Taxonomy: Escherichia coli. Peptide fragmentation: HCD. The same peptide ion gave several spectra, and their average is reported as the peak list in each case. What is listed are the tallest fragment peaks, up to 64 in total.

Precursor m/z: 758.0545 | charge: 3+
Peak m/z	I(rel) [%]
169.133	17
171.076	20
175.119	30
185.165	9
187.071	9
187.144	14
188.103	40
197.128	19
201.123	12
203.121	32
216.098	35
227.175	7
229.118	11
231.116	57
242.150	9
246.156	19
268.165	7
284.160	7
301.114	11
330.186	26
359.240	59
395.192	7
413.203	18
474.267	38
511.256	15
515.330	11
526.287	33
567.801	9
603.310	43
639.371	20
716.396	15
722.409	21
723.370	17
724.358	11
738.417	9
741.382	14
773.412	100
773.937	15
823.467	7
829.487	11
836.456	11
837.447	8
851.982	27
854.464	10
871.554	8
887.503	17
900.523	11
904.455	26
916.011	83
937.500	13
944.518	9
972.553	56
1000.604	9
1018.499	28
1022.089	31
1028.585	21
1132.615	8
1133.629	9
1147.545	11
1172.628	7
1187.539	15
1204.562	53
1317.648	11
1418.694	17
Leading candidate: NTPVSELITLGENMGLEN[Deamidated]LAR (99%)
Calculated mass: 2271.1417 Da; Bond coverage: 15 of 20; From protein: Transcription termination factor Rho (rho, P0AG30); Protein positions: 8-28; Protein's organism: Escherichia coli; Residues the ladder does not order: N1-T2, P3-L7
Fragment annotation: [(169.13, "int PV-CO"), (175.12, "y1"), (187.07, "int GE"), (188.10, "a2"), (197.13, "int PV"), (201.12, "int N[Deamidated]L-CO"), (216.10, "b2"), (227.18, "int LI"), (229.12, "int N[Deamidated]L"), (246.16, "y2"), (284.16, "int PVS"), (301.11, "int GEN"), (359.24, "y3"), (395.19, "b4-NH3"), (413.20, "int PVSE"), (474.27, "y4"), (526.29, "int PVSEL"), (603.31, "y5"), (639.37, "int PVSELI"), (716.40, "y6"), (723.37, "b7-H2O"), (724.36, "b7-NH3"), (741.38, "b7"), (773.41, "y7"), (836.46, "b8-H2O"), (837.45, "b8-H2O M+1"), (854.46, "b8"), (904.46, "y8"), (937.50, "b9-H2O"), (1018.50, "y9"), (1147.55, "y10"), (1187.54, "y11-NH3"), (1204.56, "y11"), (1317.65, "y12"), (1418.69, "y13")]